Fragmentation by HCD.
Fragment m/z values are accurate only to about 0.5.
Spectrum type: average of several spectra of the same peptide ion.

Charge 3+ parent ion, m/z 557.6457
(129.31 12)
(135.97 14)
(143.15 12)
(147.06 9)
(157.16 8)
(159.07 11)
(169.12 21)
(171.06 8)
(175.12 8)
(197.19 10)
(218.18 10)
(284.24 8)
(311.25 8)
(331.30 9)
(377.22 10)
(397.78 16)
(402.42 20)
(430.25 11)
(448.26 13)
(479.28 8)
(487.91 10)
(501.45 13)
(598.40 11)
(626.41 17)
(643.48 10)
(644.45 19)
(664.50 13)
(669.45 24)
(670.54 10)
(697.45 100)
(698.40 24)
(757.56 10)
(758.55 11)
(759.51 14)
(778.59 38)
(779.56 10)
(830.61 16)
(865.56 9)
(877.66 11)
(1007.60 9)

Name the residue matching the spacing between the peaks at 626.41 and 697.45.
The gap equals 71.04 and corresponds to alanine (A), which has a residue mass of 71.04.

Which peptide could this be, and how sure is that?
DASRPVAPVNYVAIAK
ID confidence: 99%

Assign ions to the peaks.
147.06 = y1; 159.07 = a2; 169.12 = b2-18; 218.18 = y2; 331.30 = y3; 397.78 = b8^2; 402.42 = y4; 430.25 = b4; 487.91 = y9^2; 501.45 = y5; 598.40 = a6; 626.41 = b6; 664.50 = y6; 669.45 = a7; 697.45 = b7; 698.40 = b7 isotope; 778.59 = y7 or y15^2; 877.66 = y8; 1007.60 = b10

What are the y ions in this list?
y1, y2, y3, y4, y5, y6, y8 and y9.

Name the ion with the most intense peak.
m/z 697.45: b7, the first 7 residues (DASRPVA), charge 1+.

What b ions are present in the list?
b4, b6, b7, b8 and b10.